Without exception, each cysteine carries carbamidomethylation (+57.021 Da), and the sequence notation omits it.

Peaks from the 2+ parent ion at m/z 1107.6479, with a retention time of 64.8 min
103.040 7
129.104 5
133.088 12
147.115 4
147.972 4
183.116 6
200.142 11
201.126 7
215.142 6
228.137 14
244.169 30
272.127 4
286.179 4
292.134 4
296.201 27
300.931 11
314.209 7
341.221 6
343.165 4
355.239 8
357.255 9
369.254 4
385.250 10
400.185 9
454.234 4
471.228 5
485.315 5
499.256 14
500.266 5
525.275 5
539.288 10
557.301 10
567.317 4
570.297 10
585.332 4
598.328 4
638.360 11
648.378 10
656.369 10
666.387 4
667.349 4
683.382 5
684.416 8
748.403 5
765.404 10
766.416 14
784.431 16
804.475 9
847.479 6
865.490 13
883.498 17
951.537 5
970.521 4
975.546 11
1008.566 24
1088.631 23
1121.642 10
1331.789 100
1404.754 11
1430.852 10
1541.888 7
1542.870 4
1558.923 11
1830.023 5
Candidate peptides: {"VTLAN(+0.98)GVQVPIIGFGVYQIPK": "98%"}
PTMs: deamidation on N5
Formula: C105H168N24O28
Theoretical neutral mass: 2213.2460 Da
Error: +15.9 ppm
Bonds covered: 16 of 20
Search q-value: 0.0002
Measured neutral mass: 2213.281 Da
Order taken from the database: V1-T2, N5-G6, P10-I11, G15-V16
Interpreted peaks: 1331.789 (y(12)+); 244.169 (y(2)+); 296.201 (b(3)-H2O+); 1008.566 (y(9)+); 883.498 (b(9)+); 784.431 (b(8)+); 766.416 (b(8)-H2O+); 228.137 (VQ internal); 865.490 (b(9)-H2O+); 1558.923 (y(14)+); 200.142 (VQ-CO internal); 638.360 (b(7)-H2O+); 656.369 (b(7)+); 1121.642 (y(10)+); 385.250 (b(4)+); 648.378 (y(5)+); 557.301 (b(6)+); 1430.852 (y(13)+); 539.288 (b(6)-H2O+); 400.185 (N(+0.98)GVQ internal); 357.255 (y(3)+); 804.475 (y(7)+); 201.126 (b(2)+); 314.209 (b(3)+); 1541.888 (y(14)-NH3+); 183.116 (b(2)-H2O+); 215.142 (TL internal); 129.104 (y(1)-H2O+); 485.315 (y(4)+); 1830.023 (y(17)+); 951.537 (y(8)+); 272.127 (N(+0.98)GV internal); 147.115 (y(1)+); 343.165 (AN(+0.98)GV internal); 286.179 (TLA internal); 292.134 (YQ internal); 666.387 (y(12)++)

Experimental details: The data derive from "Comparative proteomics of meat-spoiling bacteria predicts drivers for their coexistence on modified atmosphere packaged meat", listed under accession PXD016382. Sample conditions: material: bacterial cells; medium: meat simulation medium; time: exponential growth phase. The sample was digested using trypsin. The instrument in this experiment was Q Exactive HF-X; ions were fragmented by HCD.